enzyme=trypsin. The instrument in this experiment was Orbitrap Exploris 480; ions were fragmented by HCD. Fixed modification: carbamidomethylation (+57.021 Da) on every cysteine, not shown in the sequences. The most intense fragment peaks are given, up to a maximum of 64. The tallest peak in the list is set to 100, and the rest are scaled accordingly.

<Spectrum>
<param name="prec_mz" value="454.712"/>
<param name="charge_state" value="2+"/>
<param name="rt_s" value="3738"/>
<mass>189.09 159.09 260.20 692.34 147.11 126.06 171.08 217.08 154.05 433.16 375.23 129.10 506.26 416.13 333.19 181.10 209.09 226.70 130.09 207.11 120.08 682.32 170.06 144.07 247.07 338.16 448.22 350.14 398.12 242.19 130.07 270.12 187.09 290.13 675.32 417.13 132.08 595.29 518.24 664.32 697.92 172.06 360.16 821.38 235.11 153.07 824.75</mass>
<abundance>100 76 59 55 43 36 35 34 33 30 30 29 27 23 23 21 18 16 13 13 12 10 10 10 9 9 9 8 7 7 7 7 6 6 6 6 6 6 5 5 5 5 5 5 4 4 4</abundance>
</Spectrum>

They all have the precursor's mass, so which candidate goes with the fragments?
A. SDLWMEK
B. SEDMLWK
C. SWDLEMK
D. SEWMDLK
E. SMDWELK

Best fit: D
Totals of matched b and y ions: 2 for A, 5 for B, 2 for C, 7 for D and 3 for E.

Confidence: firm
Fragment annotation: {"129.10": "y1-H2O", "130.09": "y1-NH3", "147.11": "y1", "159.09": "imm W", "189.09": "a2", "217.08": "b2", "242.19": "y2-H2O", "247.07": "internal MD", "260.20": "y2", "338.16": "y5-NH3^2", "360.16": "internal MDL", "375.23": "y3", "433.16": "internal WMD", "506.26": "y4", "675.32": "y5-NH3", "692.34": "y5", "821.38": "y6"}